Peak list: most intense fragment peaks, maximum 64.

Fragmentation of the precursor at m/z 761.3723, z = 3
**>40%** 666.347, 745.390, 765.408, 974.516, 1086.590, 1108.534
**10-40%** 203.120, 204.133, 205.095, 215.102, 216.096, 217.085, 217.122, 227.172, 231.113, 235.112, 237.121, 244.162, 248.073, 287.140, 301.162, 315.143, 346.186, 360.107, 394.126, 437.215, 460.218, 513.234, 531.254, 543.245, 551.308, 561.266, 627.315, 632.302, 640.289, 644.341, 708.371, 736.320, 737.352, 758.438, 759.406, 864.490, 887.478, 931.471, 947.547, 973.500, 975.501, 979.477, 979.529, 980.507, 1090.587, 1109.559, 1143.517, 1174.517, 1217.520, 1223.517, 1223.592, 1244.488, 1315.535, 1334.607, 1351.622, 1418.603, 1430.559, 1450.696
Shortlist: {"TPFSQALWQDEDVVDEFKK": "firm"}
Elemental formula: C104H152N24O34 | Calculated monoisotopic mass: 2281.0903 Da | Mass error: +2.1 ppm | Matched intensity: 37% | Observed mass: 2281.095 Da
Peak assignments:
mz,ion
460.22,internal PFSQ
531.25,internal PFSQA
551.31,y4
561.27,b5
632.30,b6
644.34,internal PFSQAL
666.35,y5
745.39,b7
765.41,y6
864.49,y7
931.47,b8
979.53,y8
1108.53,y9
1223.59,y10
1334.61,y11-NH3
1351.62,y11
1418.60,b12

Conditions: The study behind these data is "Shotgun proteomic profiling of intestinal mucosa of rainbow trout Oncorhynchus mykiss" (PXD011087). The sample was taken from Oncorhynchus mykiss. Rainbow trout were bath-exposed to Yersinia ruckeri biotype 1 (CSF007-82) or biotype 2 (A7959-11), or mock-exposed to sterile broth, and the posterior intestinal mucosa was sampled to profile proteome changes. Pools of three fish form three biological replicates per group; these runs are the information-dependent acquisition runs at 3 days post exposure. The digestion used trypsin. Source instrument: TripleTOF 5600.